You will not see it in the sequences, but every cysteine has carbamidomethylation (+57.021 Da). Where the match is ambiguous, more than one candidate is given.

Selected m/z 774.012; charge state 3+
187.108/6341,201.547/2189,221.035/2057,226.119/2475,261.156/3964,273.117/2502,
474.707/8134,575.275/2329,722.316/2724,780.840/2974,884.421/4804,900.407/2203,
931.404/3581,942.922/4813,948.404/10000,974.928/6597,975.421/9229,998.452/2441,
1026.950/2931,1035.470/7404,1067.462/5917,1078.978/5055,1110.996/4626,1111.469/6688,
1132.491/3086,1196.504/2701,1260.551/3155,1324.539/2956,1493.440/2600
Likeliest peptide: VSGQSTEAHVQM[Oxidation]TPEM[Oxidation]EAEAR 99%
Mods: oxidation on M12 and oxidation on M16; Chemical formula: C92H150N28O38S2; Monoisotopic mass: 2319.0107 Da; Share of listed intensity explained: 71%; Protein match: CAHS8 (RvY_03957-1, A0A1D1UQN2); Organism: Ramazzottius varieornatus
Ion assignments: 575.275 -> y5; 722.316 -> y6; 948.404 -> y8; 474.707 -> y8^2; 1196.504 -> y10; 1324.539 -> y11; 780.840 -> y13^2; 931.404 -> y16^2; 974.928 -> y17^2; 1067.462 -> y19^2; 1110.996 -> y20^2; 187.108 -> b2; 1132.491 -> y10-64; 1260.551 -> y11-64; 942.922 -> y17-64^2; 1078.978 -> y20-64^2; 226.119 -> b3-18; 273.117 -> int. SGQ; 975.421 -> y17^2 isotope

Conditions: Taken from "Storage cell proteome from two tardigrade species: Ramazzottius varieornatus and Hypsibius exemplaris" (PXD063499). The study covers Ramazzottius varieornatus and Hypsibius exemplaris. Experimental condition: material: storage cells; treatment: starved 48 h. The proteins were cleaved with trypsin. The spectra come from Orbitrap Exploris 480, and fragmentation was by HCD.